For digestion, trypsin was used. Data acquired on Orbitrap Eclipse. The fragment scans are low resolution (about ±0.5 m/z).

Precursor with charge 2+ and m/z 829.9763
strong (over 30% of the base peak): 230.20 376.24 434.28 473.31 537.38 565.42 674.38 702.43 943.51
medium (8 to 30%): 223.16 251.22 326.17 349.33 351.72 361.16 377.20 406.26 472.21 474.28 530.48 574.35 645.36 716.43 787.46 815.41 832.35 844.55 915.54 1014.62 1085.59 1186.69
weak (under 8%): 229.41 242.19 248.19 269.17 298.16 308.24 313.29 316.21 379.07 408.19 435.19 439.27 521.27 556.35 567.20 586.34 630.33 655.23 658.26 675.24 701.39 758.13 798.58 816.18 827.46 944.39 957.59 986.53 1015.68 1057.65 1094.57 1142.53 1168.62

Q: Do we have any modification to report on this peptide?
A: Yes (a TMT 6/10/11-plex tag on the N-terminus and a TMT 6/10/11-plex tag on K11).

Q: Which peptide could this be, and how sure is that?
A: (+229.16)-FGMHLQAATPK(+229.16) (0.99)

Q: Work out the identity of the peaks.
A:
- 473.31: y(2)
- 702.43: b(4)
- 565.42: b(3)
- 434.28: b(2)
- 674.38: a(4)
- 537.38: a(3)
- 943.51: b(6)
- 376.24: y(1)
- 815.41: b(5)
- 377.20: b(1)
- 1014.62: b(7)
- 1085.59: b(8)
- 349.33: a(1)
- 574.35: y(3)
- 716.43: y(5)
- 787.46: a(5)
- 645.36: y(4)
- 472.21: b(6) 2+
- 915.54: a(6)
- 844.55: y(6)
- 474.28: y(2) isotope
- 1186.69: b(9)
- 406.26: a(2)
- 827.46: y(6)-NH3
- 1168.62: b(9)-H2O
- 986.53: a(7)
- 957.59: y(7)
- 435.19: b(2) isotope
- 1015.68: b(7) isotope
- 556.35: y(3)-H2O
- 1094.57: y(8)
- 1057.65: a(8)
- 944.39: b(6) isotope